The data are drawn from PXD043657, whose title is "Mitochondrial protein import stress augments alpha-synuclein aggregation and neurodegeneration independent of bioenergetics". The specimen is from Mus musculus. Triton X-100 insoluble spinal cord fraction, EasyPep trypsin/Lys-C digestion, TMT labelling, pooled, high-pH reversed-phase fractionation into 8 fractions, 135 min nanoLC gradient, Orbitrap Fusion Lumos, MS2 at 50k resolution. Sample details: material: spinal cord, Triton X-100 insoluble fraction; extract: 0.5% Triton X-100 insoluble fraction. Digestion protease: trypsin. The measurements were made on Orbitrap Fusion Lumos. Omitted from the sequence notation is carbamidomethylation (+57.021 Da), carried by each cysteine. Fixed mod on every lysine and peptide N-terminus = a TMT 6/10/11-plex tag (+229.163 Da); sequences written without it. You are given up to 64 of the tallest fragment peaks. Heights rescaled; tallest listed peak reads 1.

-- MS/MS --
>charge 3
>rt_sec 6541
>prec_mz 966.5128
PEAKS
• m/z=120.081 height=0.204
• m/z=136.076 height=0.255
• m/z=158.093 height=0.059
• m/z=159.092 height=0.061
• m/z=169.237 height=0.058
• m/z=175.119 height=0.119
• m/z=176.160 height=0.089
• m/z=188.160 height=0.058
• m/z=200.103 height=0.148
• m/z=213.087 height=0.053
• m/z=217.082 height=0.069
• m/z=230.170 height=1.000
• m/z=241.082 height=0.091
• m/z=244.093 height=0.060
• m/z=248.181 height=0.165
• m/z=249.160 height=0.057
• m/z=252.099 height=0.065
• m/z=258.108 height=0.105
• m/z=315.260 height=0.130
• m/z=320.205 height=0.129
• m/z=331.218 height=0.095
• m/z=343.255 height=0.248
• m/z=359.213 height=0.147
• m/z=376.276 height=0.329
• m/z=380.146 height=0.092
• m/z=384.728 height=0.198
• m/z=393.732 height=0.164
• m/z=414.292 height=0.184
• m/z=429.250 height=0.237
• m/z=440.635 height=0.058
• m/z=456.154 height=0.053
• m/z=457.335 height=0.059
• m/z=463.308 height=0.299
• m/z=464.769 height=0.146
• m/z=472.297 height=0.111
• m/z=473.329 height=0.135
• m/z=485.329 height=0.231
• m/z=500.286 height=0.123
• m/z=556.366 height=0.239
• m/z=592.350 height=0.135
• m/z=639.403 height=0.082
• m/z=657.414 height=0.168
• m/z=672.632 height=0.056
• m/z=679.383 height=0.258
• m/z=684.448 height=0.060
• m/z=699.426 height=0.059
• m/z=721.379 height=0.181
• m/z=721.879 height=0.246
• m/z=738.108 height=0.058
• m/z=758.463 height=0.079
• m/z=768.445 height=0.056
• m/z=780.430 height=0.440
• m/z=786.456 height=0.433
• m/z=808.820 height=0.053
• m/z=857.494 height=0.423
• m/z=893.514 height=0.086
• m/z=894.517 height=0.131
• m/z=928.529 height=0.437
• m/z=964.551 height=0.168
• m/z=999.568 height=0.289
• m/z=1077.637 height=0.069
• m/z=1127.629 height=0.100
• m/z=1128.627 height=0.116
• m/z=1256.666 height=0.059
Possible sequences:
#1 IAAATEAAAQENASEYLAITSESK, probability 0.99
PTMs: only the fixed ones
Calculated monoisotopic mass: 2896.5071 Da
Precursor error: +3.3 ppm
Share of listed intensity explained: 66%
Protein: Sodium channel regulatory subunit beta-1 (Scn1b, P97952)
Neutral mass: 2896.517 Da
Order taken from the database: N12-Y16
What each peak is: 136.076 Y immonium | 200.103 AQ internal | 217.082 SE internal | 230.170 intact tag | 244.093 EN internal | 258.108 QE internal | 315.260 a1 | 343.255 b1 | 376.276 y1 | 380.146 SEY internal | 414.292 b2 | 457.335 a3 | 463.308 y2 | 485.329 b3 | 556.366 b4 | 592.350 y3 | 639.403 b5-H2O | 657.414 b5 | 679.383 y4 | 758.463 a6 | 768.445 b6-H2O | 780.430 y5 | 786.456 b6 | 857.494 b7 | 893.514 y6 | 928.529 b8 | 964.551 y7 | 999.568 b9 | 1077.637 y8 | 1127.629 b10 | 1128.627 b10 M+1 | 1256.666 b11